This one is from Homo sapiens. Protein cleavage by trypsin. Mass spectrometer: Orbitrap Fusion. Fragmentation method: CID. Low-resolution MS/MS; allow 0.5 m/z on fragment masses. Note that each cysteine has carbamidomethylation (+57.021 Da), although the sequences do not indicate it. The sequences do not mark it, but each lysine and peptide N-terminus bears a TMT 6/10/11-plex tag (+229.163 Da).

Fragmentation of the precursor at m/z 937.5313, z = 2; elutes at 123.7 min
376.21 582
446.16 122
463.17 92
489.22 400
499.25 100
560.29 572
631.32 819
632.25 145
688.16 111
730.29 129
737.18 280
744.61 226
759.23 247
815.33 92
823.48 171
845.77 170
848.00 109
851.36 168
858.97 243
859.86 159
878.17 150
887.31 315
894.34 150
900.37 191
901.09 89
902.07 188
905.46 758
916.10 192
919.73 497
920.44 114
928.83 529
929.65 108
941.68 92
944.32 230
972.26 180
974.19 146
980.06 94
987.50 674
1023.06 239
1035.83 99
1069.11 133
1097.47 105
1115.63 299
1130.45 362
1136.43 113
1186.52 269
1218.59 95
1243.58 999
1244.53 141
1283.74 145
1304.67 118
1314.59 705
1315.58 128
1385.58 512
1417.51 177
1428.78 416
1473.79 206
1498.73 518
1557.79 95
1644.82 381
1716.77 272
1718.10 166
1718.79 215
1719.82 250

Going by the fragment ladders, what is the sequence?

The neutral mass is 1873.048 Da for the 2+ precursor at m/z 937.5313.

y ions, from the C-terminus, starting at water plus a proton (19.018):
y1 376.21: +357.19 = K(+229.16)
y2 489.22: +113.01 = L/I
y3 560.29: +71.07 = A
y4 631.32: +71.03 = A
y? 987.50: +356.18 = an unresolved gap
y? 1115.63: +128.13 = Q
y? 1186.52: +70.89 = A
y? 1243.58: +57.06 = G
y? 1428.78: +185.20 = a gap (could be A + N, or G + Q, in either order)
y? 1557.79: +129.01 = E
What is left from the last y ion to MH+: 316.27 = S with the terminal +229.16

The b ions, taken from the N-terminus, build up from a proton (1.007):
b2 446.16: +445.15 = a gap (could be D + T, or E + S, after taking off the terminal +229.16, in either order)
b? 688.16: +242.00 = a gap (could be E + L/I, or N + Q, in either order)
b? 759.23: +71.07 = A
b? 887.31: +128.08 = Q
b? 944.32: +57.01 = G
b? 1130.45: +186.13 = W
b? 1385.58: +255.13 = a gap (could be R + V, in either order)
b? 1498.73: +113.15 = L/I
Taking water and the last b ion from MH+ leaves 357.31 = K(+229.16)

b 1130.45 plus y 631.32 differs from the neutral mass plus two protons by 113.29 = L/I

So far the sequence reads SE(185.20 Da)GAQGWLAALK, with masses in place of the unread parts. I and L are not distinguished.

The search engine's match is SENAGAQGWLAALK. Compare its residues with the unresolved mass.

185.20 Da is NA, whose residues add up to 185.080.
Its calculated mass is 1873.046 Da, and the precursor gives 1873.048.

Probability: 99%
Fragment annotation: 1243.58 y10 | 631.32 y4 | 1314.59 y11 or b11 | 987.50 y7 | 376.21 y1 | 560.29 y3 | 928.83 precursor-H2O++ | 1498.73 b13 | 1385.58 b12 | 1428.78 y12 | 489.22 y2 | 1130.45 b9 | 887.31 b7 | 1115.63 y8 | 1186.52 y9 | 759.23 b6 | 944.32 b8 | 632.25 y4 iso1 | 1244.53 y10 iso1 | 446.16 b2 | 688.16 b5 | 1557.79 y13